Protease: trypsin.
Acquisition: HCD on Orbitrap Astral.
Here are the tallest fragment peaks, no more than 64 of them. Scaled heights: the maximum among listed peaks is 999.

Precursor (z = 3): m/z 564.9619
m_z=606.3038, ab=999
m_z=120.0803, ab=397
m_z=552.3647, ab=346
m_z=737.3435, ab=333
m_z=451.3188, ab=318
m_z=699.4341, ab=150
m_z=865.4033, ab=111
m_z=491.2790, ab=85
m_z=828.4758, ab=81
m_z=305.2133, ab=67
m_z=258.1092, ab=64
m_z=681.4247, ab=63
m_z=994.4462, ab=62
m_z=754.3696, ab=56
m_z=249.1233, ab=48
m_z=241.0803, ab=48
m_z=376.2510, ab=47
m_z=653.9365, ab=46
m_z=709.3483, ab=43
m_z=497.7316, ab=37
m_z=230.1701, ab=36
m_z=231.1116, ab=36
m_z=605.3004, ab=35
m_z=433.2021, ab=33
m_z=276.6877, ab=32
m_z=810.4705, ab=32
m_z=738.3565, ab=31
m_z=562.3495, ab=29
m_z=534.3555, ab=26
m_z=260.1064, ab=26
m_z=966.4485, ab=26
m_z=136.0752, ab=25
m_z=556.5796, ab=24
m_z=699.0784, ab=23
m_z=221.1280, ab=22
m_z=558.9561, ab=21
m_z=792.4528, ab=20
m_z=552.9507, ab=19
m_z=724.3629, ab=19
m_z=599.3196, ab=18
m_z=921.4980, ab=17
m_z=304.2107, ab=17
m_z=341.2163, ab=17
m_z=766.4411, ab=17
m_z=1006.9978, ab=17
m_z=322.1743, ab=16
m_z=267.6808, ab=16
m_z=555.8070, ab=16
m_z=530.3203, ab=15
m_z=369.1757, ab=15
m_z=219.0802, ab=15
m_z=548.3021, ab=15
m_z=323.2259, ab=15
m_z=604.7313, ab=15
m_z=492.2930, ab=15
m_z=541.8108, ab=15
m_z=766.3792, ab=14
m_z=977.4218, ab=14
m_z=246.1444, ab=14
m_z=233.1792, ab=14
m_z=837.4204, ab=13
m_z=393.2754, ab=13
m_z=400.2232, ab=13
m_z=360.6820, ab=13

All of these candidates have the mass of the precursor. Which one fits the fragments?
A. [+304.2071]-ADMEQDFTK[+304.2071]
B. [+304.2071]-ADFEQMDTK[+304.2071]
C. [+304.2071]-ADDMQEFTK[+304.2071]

C, [+304.2071]-ADDMQEFTK[+304.2071].

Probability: 99%
Identified fragments:
y1 +K[+304.2071]	451.3188
y2 +T	552.3647
y2(2+)	276.6877
y3 +F	699.4341
y4 +E	828.4758
b1 +[+304.2071]-A	376.2510
b2 +D	491.2790
b3 +D	606.3038
b4 +M	737.3435
b5 +Q	865.4033
b6 +E	994.4462
y2-18	534.3555
y2-18(2+)	267.6808
y3-18	681.4247
y3-18(2+)	341.2163
y4-18	810.4705
b6-17	977.4218
a4	709.3483
a6	966.4485
precursor-18(3+)	558.9561
int. FT-28	221.1280
int. FT-18	231.1116
int. FT	249.1233
int. QE	258.1092
int. MQ	260.1064
F immonium	120.0803
intact tag	305.2133